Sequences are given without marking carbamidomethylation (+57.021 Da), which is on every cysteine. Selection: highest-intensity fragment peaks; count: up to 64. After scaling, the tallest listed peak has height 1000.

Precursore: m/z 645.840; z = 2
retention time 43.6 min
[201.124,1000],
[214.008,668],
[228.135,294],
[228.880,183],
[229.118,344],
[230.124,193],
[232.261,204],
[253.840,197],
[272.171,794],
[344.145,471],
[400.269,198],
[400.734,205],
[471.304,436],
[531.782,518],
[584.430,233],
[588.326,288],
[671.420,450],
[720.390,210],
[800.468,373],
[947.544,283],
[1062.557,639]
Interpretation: DLDFEK[Lactyl]AKPR
Match confidence: 0.75
Other possibilities: anything else (prob. 0.25)
Observed mass: 1289.665 Da
Matched peaks:
a2: 201.124
b2: 229.118
y2: 272.171
b3: 344.145
y3: 400.269
y6²⁺: 400.734
y4: 471.304
y8²⁺: 531.782
y9²⁺: 588.326
y5: 671.420
y6: 800.468
y8: 1062.557

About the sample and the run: Source species: Homo sapiens. Conditions of this sample: strain: HepG2; material: cells; health: hepatoblastoma; genotype: SIRT1 knockout; extract: lysine lactylation peptide enrichment (pan anti-Kla). The digest was prepared with trypsin. Fragmentation by HCD; spectra measured on Q Exactive HF.